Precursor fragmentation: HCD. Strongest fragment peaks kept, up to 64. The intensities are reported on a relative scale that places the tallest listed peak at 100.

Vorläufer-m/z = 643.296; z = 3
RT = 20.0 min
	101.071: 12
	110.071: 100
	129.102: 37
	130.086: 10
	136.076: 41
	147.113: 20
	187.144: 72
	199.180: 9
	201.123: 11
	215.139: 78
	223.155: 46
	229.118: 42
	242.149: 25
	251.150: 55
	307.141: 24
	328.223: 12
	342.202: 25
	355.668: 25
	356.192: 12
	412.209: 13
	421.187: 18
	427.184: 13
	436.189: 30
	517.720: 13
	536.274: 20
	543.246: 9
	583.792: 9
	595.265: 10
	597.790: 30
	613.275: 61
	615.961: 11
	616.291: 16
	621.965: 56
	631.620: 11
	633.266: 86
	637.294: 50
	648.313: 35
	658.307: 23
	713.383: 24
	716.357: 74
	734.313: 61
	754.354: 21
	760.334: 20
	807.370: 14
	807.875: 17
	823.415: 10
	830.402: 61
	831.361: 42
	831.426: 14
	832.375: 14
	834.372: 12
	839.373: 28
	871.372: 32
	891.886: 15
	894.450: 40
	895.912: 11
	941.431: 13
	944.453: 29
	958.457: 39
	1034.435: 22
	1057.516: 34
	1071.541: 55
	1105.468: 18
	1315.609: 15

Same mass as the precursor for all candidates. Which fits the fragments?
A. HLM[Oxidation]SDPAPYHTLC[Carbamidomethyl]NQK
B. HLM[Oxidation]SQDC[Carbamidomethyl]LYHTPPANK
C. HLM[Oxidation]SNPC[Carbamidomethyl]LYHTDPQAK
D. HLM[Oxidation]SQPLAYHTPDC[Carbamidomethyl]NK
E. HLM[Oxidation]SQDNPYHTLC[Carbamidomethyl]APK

Candidate D: HLM[Oxidation]SQPLAYHTPDC[Carbamidomethyl]NK. b and y ions that find a matching peak: 5 for A, 9 for B, 4 for C, 25 for D and 8 for E.

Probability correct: 0.99
Annotation: 101.071 immonium Q, 110.071 immonium H, 129.102 y1-18, 130.086 y1-17, 136.076 immonium Y, 147.113 y1, 223.155 a2, 251.150 b2, 307.141 b5^2, 355.668 b6^2, 412.209 b7^2, 421.187 y3, 427.184 y7-18^2, 436.189 y7^2, 517.720 y8^2, 595.265 b5-18, 597.790 b10^2, 613.275 b5, 621.965 precursor-64^3, 633.266 y5, 637.294 precursor-18^3, 648.313 b11^2, 658.307 y11^2, 734.313 y6, 754.354 b13^2, 807.370 y14-64^2, 807.875 y14-64^2 isotope, 823.415 b7, 834.372 b14^2, 839.373 y14^2, 871.372 y7, 894.450 b8, 895.912 y15^2, 1034.435 y8, 1057.516 b9, 1105.468 y9, 1315.609 y11